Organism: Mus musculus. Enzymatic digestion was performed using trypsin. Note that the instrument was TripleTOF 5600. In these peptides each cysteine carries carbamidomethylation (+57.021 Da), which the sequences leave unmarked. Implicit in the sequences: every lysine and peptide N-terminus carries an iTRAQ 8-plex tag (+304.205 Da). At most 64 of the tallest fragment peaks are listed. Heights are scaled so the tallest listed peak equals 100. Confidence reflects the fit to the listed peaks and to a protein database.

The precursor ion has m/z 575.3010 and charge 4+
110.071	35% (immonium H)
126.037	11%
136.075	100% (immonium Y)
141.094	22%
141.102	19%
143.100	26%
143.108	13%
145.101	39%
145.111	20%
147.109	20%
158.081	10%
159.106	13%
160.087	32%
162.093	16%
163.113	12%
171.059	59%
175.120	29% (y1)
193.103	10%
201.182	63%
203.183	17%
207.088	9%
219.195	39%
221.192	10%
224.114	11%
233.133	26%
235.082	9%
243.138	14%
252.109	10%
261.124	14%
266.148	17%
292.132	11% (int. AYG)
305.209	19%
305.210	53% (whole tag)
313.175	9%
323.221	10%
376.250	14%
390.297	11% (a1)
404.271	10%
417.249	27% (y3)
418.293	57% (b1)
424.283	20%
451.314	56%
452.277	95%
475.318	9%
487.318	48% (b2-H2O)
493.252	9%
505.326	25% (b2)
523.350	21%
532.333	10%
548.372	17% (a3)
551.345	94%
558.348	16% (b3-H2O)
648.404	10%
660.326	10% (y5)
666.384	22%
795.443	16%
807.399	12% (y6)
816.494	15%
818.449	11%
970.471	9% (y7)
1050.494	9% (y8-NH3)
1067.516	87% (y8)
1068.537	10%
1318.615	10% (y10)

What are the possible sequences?
ISAYGALNHPYFQDLER
Confidence in the match: firm

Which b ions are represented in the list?
b1 and b2.

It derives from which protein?
Cyclin-dependent kinase 6 (Cdk6, Q64261), residues 289 to 305.